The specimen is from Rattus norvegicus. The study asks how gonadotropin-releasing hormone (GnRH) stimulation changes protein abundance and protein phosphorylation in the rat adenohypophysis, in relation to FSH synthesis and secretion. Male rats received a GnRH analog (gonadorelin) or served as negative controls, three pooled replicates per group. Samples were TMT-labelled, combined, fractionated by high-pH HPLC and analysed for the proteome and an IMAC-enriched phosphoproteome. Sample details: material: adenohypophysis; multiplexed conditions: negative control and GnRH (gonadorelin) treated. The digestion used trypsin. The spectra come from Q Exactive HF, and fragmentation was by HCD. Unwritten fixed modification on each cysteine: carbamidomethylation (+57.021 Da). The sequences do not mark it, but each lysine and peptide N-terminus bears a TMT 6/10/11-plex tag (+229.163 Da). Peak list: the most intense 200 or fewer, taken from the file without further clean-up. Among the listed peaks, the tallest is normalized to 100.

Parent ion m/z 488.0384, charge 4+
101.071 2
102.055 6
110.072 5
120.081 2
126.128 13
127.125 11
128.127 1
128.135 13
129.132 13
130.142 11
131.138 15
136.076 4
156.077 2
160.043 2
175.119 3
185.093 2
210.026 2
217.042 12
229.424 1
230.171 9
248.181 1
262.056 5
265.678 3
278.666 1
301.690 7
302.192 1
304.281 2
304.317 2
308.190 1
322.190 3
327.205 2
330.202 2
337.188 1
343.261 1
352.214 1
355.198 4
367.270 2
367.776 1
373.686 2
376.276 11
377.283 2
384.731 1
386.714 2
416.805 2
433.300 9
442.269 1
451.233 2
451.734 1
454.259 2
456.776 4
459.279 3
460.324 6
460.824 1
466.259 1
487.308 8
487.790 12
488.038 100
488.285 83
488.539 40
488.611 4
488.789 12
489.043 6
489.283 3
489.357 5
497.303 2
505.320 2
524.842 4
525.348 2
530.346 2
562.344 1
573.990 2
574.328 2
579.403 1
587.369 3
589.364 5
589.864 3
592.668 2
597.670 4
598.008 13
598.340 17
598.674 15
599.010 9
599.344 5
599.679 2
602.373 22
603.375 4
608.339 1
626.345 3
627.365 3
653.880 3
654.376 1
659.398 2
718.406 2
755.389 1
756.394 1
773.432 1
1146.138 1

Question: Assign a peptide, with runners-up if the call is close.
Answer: RQEEEESVKK - 99%

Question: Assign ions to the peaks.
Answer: [(488.038, "prec++++"), (488.285, "prec++++ isotope"), (488.539, "prec++++ 2nd isotope"), (131.138, "tag reporter"), (126.128, "tag reporter"), (128.135, "tag reporter"), (129.132, "tag reporter"), (488.789, "prec++++ 3rd isotope"), (127.125, "tag reporter"), (376.276, "y1"), (130.142, "tag reporter"), (230.171, "intact tag"), (460.324, "y4++"), (102.055, "immonium E"), (589.364, "y6++"), (524.842, "y5++"), (322.190, "b3++"), (653.880, "y7++"), (589.864, "y6++ isotope"), (626.345, "b3-NH3"), (497.303, "b2-NH3"), (386.714, "b4++"), (525.348, "y5++ isotope"), (416.805, "y3++"), (367.270, "y2++"), (718.406, "y8++"), (451.233, "b5++"), (101.071, "immonium Q"), (377.283, "y1 isotope"), (773.432, "y9-H2O++"), (654.376, "y7++ isotope"), (460.824, "y4++ isotope"), (755.389, "b4-NH3"), (756.394, "b4-NH3 isotope"), (451.734, "b5++ isotope"), (128.127, "tag reporter")]

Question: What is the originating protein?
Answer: YTH domain-containing family protein (Ythdf2, B2GUU1), residues 563 to 572.

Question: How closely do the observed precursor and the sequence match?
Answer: Using the theoretical m/z of 488.0372, one obtains an error of +2.4 ppm.